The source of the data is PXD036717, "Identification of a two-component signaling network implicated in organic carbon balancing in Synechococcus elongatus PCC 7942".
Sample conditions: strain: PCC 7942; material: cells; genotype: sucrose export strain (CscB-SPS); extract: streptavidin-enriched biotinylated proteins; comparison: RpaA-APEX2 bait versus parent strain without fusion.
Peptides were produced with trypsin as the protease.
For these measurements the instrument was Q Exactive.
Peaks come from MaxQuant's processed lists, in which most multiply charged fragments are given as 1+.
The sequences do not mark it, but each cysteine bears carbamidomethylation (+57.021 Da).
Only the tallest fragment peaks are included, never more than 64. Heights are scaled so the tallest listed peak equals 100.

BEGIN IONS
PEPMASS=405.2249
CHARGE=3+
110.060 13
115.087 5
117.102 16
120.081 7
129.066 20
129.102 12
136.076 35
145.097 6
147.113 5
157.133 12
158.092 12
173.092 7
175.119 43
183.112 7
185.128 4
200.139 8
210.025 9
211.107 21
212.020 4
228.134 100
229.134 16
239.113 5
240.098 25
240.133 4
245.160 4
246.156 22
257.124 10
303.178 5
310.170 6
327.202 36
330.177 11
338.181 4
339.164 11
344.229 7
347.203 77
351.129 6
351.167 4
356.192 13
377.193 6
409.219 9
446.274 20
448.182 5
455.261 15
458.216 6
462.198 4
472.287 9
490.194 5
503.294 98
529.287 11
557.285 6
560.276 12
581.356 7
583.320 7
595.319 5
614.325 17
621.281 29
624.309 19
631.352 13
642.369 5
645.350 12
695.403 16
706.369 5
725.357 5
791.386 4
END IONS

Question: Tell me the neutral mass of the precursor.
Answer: 1212.653 Da, obtained as 3 × (m/z − 1.00728).

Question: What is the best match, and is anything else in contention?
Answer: VQVQQQGVTAR, probability 0.99

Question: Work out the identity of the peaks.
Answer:
m/z 228.13: b2
m/z 503.29: y5
m/z 347.20: y3
m/z 175.12: y1
m/z 327.20: b3
m/z 246.16: y2
m/z 211.11: b2-NH3
m/z 446.27: y4
m/z 614.33: y6-NH3
m/z 455.26: b4
m/z 631.35: y6
m/z 356.19: internal QVQ
m/z 158.09: y1-NH3
m/z 330.18: y3-NH3
m/z 257.12: internal QQ
m/z 200.14: a2
m/z 173.09: internal TA
m/z 583.32: b5
m/z 145.10: internal TA-CO

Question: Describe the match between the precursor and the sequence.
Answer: Calculation gives m/z 405.2264, hence an error of -3.8 ppm.

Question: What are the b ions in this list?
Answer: b2, b3, b4 and b5.

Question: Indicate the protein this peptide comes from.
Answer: Phycobilisome rod linker polypeptide (Synpcc7942_1049, Q31PE0), residues 224 to 234; the same sequence is also encoded elsewhere (other genes: 1).